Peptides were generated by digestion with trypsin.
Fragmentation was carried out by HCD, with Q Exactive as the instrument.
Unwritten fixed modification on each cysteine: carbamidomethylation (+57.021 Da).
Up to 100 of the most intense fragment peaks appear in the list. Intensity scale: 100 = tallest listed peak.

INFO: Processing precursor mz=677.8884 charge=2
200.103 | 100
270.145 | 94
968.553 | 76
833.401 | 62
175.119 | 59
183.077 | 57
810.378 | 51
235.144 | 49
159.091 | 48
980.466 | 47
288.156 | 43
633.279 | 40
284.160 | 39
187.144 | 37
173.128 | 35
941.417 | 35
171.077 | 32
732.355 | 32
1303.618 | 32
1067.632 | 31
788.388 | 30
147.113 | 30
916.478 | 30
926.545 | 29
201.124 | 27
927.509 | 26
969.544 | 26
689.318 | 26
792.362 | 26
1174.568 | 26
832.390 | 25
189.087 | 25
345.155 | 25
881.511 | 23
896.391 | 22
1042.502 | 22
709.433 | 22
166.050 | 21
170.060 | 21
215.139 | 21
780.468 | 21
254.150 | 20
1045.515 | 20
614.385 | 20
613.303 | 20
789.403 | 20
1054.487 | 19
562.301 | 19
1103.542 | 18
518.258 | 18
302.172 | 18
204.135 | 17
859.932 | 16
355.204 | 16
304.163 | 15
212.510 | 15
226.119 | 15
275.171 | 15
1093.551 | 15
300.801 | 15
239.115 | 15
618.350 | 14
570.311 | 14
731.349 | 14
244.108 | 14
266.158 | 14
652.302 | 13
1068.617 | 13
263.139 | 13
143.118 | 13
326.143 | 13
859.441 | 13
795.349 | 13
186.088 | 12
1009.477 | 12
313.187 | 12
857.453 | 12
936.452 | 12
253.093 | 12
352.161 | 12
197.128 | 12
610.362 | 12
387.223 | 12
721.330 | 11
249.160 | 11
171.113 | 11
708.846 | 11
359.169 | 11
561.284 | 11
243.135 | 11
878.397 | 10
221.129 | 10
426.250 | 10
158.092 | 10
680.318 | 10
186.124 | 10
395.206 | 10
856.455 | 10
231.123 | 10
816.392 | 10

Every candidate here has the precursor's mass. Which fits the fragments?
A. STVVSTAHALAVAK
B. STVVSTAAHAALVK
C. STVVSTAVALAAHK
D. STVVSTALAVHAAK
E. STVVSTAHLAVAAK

C, sequence STVVSTAVALAAHK. Looking at matched b and y ions, we get 9 for A, 9 for B, 12 for C, 10 for D and 9 for E.

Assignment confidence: very strong, 99%
Interpreted peaks:
| m/z | ion |
|---|---|
| 270.145 | b3-H2O |
| 968.553 | y10 |
| 288.156 | b3 |
| 171.077 | b2-H2O |
| 1067.632 | y11 |
| 147.113 | y1 |
| 189.087 | b2 |
| 881.511 | y9 |
| 709.433 | y7 |
| 780.468 | y8 |
| 355.204 | y3 |
| 610.362 | y6 |
| 387.223 | b4 |
| 426.250 | y4 |
Another precursor seems to contribute: THSPQTSAMLFTVDNEAGK, 3+, precursor 678.66. Ions: y2 204.135, b2 239.115, y3 275.171, b3 326.143, y5 518.258, y6 633.279, b6 652.302, y7 732.355, b8 810.378, y8 833.401, b9 941.417, y9 980.466, y10 1093.551